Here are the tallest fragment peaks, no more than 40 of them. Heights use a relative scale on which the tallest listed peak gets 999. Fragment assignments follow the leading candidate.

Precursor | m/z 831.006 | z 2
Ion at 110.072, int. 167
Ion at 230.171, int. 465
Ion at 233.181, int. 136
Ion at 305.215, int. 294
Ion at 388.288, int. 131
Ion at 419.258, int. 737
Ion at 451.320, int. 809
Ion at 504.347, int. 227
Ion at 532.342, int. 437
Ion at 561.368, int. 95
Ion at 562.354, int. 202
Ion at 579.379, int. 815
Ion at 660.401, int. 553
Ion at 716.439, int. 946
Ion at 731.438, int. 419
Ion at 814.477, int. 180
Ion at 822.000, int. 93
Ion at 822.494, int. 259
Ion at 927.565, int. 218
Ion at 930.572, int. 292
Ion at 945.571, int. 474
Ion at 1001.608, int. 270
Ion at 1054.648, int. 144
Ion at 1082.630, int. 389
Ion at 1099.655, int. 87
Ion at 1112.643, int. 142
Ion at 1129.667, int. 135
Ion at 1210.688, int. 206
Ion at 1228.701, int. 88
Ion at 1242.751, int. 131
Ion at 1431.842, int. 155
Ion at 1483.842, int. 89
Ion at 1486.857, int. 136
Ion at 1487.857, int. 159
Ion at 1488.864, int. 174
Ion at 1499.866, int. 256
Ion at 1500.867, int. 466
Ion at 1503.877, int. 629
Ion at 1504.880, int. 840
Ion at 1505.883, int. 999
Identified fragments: y1 (451.320); y2 (579.379); y3 (716.439); y5 (930.572); y6 (1001.608); y7 (1129.667); y8 (1242.751); b1 (419.258); b2 (532.342); b3 (660.401); b4 (731.438); b6 (945.571); b7 (1082.630); b8 (1210.688); y2-H2O (561.368); y2-NH3 (562.354); y7-NH3 (1112.643); b5-H2O (814.477); b6-H2O (927.565); a2 (504.347); prec-H2O++ (822.000); prec-NH3++ (822.494); Imm-H (110.072); cleaved tag (305.215)
ID: (tmtpro)-NIQATLHQK(tmtpro) (99%)
Molecular formula: C61[13C]14H127N17[15N]4O20
Theoretical neutral mass: 1659.9917 Da
Cleavages seen: 7 of 8
Protein: Early endosome antigen 1 (EEA1, Q15075)
Order not shown by the fragments: T5-L6

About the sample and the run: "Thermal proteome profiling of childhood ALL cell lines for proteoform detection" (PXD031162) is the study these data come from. The sample comes from Homo sapiens. Recorded for this sample: material: cells; health: childhood B cell precursor acute lymphoblastic leukemia; extract: soluble protein after heat treatment; fraction: 57. Digestion of the proteins employed trypsin. Setup: Q Exactive HF, HCD.